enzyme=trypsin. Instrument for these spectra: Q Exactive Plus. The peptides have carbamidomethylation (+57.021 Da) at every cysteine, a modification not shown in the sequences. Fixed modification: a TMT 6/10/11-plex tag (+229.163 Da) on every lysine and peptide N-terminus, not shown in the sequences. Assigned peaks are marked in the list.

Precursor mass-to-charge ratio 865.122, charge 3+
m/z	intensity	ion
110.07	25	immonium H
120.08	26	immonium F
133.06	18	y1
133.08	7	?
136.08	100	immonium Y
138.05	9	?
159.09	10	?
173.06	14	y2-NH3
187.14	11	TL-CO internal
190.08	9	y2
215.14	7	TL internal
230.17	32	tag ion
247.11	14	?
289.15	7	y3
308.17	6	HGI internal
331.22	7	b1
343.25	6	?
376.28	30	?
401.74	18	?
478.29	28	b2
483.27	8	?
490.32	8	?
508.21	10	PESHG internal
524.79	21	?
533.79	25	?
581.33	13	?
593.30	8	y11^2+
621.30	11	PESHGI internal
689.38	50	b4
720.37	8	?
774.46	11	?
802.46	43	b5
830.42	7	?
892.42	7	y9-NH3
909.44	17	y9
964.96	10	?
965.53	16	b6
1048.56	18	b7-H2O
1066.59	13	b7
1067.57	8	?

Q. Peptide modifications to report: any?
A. No modification to report.

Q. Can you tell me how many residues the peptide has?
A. 22 residues.

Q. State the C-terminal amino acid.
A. Asparagine (N).

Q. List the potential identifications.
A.
- TFPNLYTLATGLYPESHGIVGN	near certain